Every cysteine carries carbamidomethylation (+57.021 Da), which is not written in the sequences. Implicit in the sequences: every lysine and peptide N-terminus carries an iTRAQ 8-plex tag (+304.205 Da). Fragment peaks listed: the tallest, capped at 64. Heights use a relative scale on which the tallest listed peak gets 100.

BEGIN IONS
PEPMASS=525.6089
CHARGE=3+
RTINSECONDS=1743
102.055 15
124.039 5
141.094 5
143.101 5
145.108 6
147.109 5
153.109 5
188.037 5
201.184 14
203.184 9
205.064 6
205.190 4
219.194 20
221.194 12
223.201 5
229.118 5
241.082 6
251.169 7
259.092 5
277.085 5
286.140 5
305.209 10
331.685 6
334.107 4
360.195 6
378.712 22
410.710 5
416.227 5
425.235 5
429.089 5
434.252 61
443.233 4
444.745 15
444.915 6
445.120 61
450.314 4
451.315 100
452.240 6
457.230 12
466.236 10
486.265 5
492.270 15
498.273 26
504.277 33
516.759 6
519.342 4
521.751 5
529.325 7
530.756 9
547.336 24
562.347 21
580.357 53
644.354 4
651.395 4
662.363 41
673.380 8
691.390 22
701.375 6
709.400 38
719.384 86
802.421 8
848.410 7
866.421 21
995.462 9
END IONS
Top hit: ELDGM[Oxidation]EEK (prob. 0.95)
PTMs: oxidation on M5; Monoisotopic mass: 1573.8119 Da; Precursor error: -4.5 ppm; Cleavages seen: 7 of 7; Residues the ladder does not order: none
Fragment matches: 102.06 E immonium, 205.06 int. GM[Oxidation], 229.12 int. LD, 241.08 int. EE-H2O, 259.09 int. EE, 277.09 int. M[Oxidation]E, 286.14 int. LDG, 305.21 tag ion, 334.11 int. GM[Oxidation]E, 425.24 y5-CH4SO++, 434.25 b1, 451.32 y1, 457.23 y5++, 504.28 p-CH4SO+++, 519.34 a2, 529.33 b2-H2O, 547.34 b2, 562.35 y2-H2O, 580.36 y2, 644.35 b3-H2O, 662.36 b3, 691.39 y3-H2O, 701.38 b4-H2O, 709.40 y3, 719.38 b4, 802.42 b5-CH4SO, 848.41 b5-H2O, 866.42 b5, 995.46 b6

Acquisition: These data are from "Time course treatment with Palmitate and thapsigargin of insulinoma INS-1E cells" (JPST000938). The sample was sourced from Rattus rattus. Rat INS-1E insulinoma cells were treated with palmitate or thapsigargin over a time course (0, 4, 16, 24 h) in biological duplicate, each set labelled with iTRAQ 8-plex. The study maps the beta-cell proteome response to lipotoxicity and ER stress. Sample conditions: material: INS-1E insulinoma cells; strain: INS-1E. Proteolytic enzyme: trypsin. The measurements used LTQ Orbitrap Velos as the mass spectrometer and HCD for fragmentation.